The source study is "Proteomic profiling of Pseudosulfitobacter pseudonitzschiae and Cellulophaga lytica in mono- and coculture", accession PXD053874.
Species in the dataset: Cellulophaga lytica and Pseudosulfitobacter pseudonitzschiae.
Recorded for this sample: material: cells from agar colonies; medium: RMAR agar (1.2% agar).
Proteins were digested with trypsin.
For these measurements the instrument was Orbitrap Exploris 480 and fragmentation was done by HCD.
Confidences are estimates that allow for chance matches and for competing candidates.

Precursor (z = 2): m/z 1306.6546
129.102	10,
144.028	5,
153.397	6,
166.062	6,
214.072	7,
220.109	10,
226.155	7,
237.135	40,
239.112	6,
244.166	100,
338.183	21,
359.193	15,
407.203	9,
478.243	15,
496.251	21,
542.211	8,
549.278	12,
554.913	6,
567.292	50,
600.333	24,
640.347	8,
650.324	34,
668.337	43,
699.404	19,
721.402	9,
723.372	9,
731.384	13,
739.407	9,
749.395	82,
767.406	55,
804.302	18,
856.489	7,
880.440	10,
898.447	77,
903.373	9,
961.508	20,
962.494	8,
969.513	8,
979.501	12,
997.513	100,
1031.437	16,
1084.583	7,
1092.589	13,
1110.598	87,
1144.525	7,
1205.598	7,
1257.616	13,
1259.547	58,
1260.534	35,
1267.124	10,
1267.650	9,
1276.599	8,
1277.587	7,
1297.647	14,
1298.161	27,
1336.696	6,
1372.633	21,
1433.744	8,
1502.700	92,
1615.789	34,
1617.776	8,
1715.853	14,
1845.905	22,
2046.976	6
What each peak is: 244.17 [y2 +PK], 359.19 [y3 +D], 600.33 [y5 +QI], 699.40 [y6 +V], 961.51 [y8 +FD], 1276.60 [y11 +AED], 1502.70 [y13 +PE], 1615.79 [y14 +L], 1845.91 [y16 +MV], 237.14 [b2 +VH], 338.18 [b3 +T], 496.25 [b5 +SA], 567.29 [b6 +A], 668.34 [b7 +T], 767.41 [b8 +V], 898.45 [b9 +M], 997.51 [b10 +V], 1110.60 [b11 +L], 1336.70 [b13 +PE], 129.10 [y1-H2O], 226.16 [y2-H2O], 407.20 [b4-H2O], 478.24 [b5-H2O], 549.28 [b6-H2O], 650.32 [b7-H2O], 749.40 [b8-H2O], 880.44 [b9-H2O], 979.50 [b10-H2O], 1092.59 [b11-H2O], 739.41 [a8], 969.51 [a10], 1297.65 [p-H2O(2+)], 542.21 [internal PEAED]
Proposed sequence: VHTSAATVMVLPEAEDFDVQIDPK
Certainty: secure
PTMs: none | Theoretical neutral mass: 2611.2840 Da | Error: +4.1 ppm | Bonds covered: 15 of 23 | From protein: Peptide chain release factor 1 (prfA, F0RI97)